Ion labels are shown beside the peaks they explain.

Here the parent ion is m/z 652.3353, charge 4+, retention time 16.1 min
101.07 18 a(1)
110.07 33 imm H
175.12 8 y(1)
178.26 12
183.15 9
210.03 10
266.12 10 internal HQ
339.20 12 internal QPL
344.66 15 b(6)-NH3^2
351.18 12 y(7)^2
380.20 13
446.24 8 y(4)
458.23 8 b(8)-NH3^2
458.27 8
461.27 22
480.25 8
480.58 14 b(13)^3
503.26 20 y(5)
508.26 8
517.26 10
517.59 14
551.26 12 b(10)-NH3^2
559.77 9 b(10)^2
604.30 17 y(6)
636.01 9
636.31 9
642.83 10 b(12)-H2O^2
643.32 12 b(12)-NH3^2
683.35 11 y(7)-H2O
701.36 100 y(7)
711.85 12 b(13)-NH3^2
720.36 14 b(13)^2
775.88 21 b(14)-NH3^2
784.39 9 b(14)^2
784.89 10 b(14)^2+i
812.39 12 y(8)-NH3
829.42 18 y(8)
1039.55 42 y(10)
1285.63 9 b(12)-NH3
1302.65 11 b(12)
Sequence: QGHREPVQGEIAHQPLQPTGPSSR (0.90)
Elemental formula: C110H176N38O36
Theoretical neutral mass: 2605.3109 Da
Precursor error: +0.4 ppm
Explained intensity: 79%
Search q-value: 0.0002
Protein match: Histidine-rich calcium-binding protein (Hrc, Q9WVE4)
Residues: 495-518
Organism: Mus musculus
Observed mass: 2605.312 Da
Residues whose order the peaks leave open: Q1-E10, I11-A12, P15-L16, P21-S23

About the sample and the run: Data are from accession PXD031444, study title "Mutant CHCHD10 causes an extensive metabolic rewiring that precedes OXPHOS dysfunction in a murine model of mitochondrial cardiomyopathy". Material from Mus musculus was analysed. Recorded for this sample: material: heart. Protease: trypsin. Spectra were recorded on Orbitrap Fusion Lumos using HCD fragmentation.